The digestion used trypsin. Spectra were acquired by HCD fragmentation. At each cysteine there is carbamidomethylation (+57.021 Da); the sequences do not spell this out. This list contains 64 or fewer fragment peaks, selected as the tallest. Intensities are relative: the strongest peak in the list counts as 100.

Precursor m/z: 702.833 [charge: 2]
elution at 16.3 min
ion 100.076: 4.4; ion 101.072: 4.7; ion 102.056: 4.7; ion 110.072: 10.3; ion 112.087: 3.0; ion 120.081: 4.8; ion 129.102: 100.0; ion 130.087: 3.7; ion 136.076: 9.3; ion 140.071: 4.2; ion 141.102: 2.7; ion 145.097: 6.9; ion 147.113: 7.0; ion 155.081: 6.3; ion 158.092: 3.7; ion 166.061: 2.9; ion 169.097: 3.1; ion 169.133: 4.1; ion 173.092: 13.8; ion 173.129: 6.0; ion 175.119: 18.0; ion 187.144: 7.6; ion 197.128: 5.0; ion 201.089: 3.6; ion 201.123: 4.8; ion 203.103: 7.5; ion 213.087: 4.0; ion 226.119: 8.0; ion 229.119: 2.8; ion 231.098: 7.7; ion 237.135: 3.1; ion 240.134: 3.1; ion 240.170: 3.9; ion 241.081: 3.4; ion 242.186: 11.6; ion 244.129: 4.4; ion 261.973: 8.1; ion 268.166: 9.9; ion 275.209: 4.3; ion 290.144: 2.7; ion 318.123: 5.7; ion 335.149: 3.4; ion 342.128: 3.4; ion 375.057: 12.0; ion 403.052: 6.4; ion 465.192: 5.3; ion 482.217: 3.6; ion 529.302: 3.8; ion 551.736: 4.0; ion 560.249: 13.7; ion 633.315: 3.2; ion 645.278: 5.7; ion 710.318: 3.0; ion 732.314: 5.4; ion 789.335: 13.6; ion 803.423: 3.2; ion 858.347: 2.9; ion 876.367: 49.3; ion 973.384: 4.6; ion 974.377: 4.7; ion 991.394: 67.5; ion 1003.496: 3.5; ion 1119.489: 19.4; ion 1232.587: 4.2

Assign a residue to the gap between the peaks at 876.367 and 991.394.
Gap 115.027: aspartate (D), residue mass 115.027.

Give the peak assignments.
175.119 = y1 +R, 335.149 = y2 +C, 482.217 = y3 +F, 645.278 = y4 +Y, 732.314 = y5 +S, 789.335 = y6 +G, 876.367 = y7 +S, 991.394 = y8 +D, 1119.489 = y9 +K, 560.249 = y9 2+, 173.092 = b2 +AT, 529.302 = b5 +LKD, 158.092 = y1-NH3, 318.123 = y2-NH3, 465.192 = y3-NH3, 973.384 = y8-H2O, 551.736 = y9-NH3 2+, 155.081 = b2-H2O, 268.166 = b3-H2O, 145.097 = a2, 242.186 = internal LK, 244.129 = internal KD, 112.087 = R-NH3 immonium, 120.081 = F immonium, 136.076 = Y immonium

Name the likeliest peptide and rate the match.
ATLKDSGSYFCR
ID confidence: 99%

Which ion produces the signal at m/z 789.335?
The ion y6 gives the peak at m/z 789.335; it corresponds to the last 6 residues (GSYFCR), charge 1+.

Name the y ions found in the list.
y1, y2, y3, y4, y5, y6, y7, y8 and y9.

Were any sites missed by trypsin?
1 left uncut: after K4.

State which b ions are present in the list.
b2 and b5.